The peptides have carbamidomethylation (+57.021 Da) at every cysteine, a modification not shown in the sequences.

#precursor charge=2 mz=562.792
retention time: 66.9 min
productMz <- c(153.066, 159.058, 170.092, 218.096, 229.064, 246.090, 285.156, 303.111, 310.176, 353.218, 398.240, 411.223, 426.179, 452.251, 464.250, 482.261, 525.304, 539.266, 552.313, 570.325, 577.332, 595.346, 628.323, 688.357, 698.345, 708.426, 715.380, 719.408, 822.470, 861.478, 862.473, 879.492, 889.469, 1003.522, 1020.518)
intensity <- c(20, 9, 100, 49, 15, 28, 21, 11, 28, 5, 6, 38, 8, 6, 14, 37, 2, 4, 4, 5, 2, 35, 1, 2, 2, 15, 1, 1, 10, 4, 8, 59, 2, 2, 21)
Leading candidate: NMGNILATYK 99%
Calculated mass: 1123.5696 Da; Cleavages seen: 7 of 9; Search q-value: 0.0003
Annotation:
- 310.176: y2
- 411.223: y3
- 482.261: y4
- 595.346: y5
- 708.426: y6
- 822.470: y7
- 879.492: y8
- 246.090: b2
- 303.111: b3
- 464.250: y4-H2O
- 577.332: y5-H2O
- 861.478: y8-H2O
- 862.473: y8-NH3
- 229.064: b2-NH3
- 218.096: a2
- 285.156: int GNI
- 398.240: int GNIL

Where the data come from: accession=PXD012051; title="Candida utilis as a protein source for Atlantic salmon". Sampled organism(s): Salmo salar. Sample conditions: material: blood plasma. Proteins were subjected to digestion with trypsin. Instrument used: Q Exactive.